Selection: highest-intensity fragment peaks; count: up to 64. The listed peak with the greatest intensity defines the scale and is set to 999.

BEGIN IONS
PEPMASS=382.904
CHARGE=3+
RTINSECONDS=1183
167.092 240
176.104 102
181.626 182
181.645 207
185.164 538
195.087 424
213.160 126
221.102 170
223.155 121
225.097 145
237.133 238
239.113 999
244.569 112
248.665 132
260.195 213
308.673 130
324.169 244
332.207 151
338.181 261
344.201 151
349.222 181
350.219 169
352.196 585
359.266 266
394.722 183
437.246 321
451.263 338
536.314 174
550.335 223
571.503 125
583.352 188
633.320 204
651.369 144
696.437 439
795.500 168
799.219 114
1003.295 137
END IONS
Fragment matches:
| m/z | ion |
|---|---|
| 260.195 | y2 +LK |
| 359.266 | y3 +V |
| 248.665 | y4++ +H |
| 583.352 | y5 +S |
| 696.437 | y6 +L |
| 795.500 | y7 +V |
| 349.222 | y9+++ +HI |
| 239.113 | b2 +TH |
| 352.196 | b3 +I |
| 451.263 | b4 +V |
| 394.722 | b7++ +LSH |
| 221.102 | b2-H2O |
| 185.164 | internal-IV-CO |
| 213.160 | internal-IV |
| 225.097 | internal-SH |
| 237.133 | internal-HV |
| 338.181 | internal-LSH |
| 350.219 | internal-HIV |
| 437.246 | internal-VLSH |
First choice: THIVLSHVLK
Match confidence: 0.99
Molecular formula: C53H91N15O13; Monoisotopic mass: 1145.6921 Da; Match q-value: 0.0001; From protein: FACT complex subunit POB3 (POB3, Q04636); Residues: 353-362; Organism: Saccharomyces cerevisiae; Precursor neutral mass: 1145.690 Da

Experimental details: The sample was sourced from Saccharomyces cerevisiae. Recorded for this sample: strain: BY4741; material: isolated vacuoles; genotype: vps35 deletion; time: stationary phase. The digestion used trypsin. Note that the data were acquired on Orbitrap Eclipse with HCD fragmentation.